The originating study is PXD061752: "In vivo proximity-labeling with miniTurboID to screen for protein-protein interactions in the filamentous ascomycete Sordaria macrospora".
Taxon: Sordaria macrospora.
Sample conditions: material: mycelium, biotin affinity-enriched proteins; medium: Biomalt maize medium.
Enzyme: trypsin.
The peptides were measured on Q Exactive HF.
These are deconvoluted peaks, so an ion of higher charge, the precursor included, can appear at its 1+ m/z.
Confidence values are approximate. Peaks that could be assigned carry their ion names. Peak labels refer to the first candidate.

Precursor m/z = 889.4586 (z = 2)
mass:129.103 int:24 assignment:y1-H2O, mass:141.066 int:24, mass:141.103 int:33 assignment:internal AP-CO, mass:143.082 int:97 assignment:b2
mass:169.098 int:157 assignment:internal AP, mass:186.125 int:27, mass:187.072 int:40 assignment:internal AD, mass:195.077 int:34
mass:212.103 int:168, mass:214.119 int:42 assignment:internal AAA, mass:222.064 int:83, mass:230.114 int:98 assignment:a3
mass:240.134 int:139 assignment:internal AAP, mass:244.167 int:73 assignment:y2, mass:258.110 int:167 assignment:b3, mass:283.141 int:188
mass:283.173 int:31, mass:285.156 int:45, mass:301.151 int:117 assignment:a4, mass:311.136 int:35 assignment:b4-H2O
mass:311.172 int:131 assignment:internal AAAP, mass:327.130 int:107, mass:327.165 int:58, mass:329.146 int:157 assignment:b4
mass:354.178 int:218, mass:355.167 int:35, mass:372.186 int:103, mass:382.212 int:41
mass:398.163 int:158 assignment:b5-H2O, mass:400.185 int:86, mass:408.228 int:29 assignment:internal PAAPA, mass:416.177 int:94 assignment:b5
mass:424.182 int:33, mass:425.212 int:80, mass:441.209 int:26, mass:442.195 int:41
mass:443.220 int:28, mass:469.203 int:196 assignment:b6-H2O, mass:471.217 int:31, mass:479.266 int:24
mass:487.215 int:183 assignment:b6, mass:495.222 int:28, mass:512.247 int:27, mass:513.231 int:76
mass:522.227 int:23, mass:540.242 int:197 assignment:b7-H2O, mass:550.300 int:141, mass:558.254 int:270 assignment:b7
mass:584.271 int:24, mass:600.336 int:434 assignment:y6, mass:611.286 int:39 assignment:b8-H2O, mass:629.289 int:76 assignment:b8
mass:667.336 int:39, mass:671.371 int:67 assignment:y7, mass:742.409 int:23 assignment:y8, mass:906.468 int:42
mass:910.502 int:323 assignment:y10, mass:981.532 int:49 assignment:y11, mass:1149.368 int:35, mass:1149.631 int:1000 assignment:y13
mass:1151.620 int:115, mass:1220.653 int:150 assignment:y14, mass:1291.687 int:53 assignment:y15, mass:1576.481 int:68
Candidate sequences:
1. AADASAAAPAAPAAAPTSAPK [0.99]
Formula: C76H124N22O27; Mass error: +1.1 ppm; Share of listed intensity explained: 69%; Bond coverage: 13 of 20; Protein match: Histone H1 (SMACR_05926, A0A8S8ZTV5)